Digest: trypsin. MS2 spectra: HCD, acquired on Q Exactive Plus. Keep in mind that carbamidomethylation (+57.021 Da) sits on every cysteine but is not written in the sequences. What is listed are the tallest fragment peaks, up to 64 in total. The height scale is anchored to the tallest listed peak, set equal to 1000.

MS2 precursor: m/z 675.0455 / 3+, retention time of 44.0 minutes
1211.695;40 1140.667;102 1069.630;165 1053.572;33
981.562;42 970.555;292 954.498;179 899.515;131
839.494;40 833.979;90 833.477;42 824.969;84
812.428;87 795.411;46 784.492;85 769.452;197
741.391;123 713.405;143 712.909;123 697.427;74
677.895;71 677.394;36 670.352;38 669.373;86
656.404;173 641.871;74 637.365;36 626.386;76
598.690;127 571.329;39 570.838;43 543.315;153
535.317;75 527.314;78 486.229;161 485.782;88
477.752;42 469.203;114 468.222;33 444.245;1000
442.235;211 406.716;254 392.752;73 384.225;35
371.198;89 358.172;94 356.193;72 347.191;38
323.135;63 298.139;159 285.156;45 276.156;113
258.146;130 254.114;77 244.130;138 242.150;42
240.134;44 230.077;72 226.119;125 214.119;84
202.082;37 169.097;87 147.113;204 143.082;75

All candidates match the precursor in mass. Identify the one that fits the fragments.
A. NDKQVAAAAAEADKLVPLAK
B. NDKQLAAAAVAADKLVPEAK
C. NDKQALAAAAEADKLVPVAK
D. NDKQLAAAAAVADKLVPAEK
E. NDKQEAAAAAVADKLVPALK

Candidate D: NDKQLAAAAAVADKLVPAEK.

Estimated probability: 99%
Annotation: 444.245 = y4 | 970.555 = y9 | 406.716 = b8++ | 442.235 = b9++ | 147.113 = y1 | 769.452 = y16++ | 954.498 = b10 | 656.404 = y6 | 1069.630 = y10 | 486.229 = b4 | 298.139 = internal-PAE | 543.315 = y5 | 713.405 = y15++ iso1 | 244.130 = internal-DK | 899.515 = y8 | 258.146 = y2-H2O | 598.690 = y18+++ | 712.909 = y15++ | 741.391 = b7 | 469.203 = b4-NH3 | 276.156 = y2 | 1140.667 = y11 | 358.172 = b3 | 371.198 = b7++ | 485.782 = y9++ | 169.097 = internal-PA | 812.428 = b8 | 669.373 = parent-NH3+++ | 784.492 = y7 | 214.119 = internal-AAA | 824.969 = y17-NH3++ | 535.317 = y10++ | 143.082 = internal-AA | 641.871 = y13++ | 392.752 = y7++ | 230.077 = b2 | 795.411 = b8-NH3 | 285.156 = internal-AAAA | 570.838 = y11++ | 477.752 = b10++ | 833.477 = y17++ | 242.150 = internal-QL | 1211.695 = y12 | 670.352 = b6 | 347.191 = y3 | 202.082 = a2 | 677.394 = y14++ | 384.225 = internal-QLAA | 468.222 = b4-H2O | 1053.572 = b11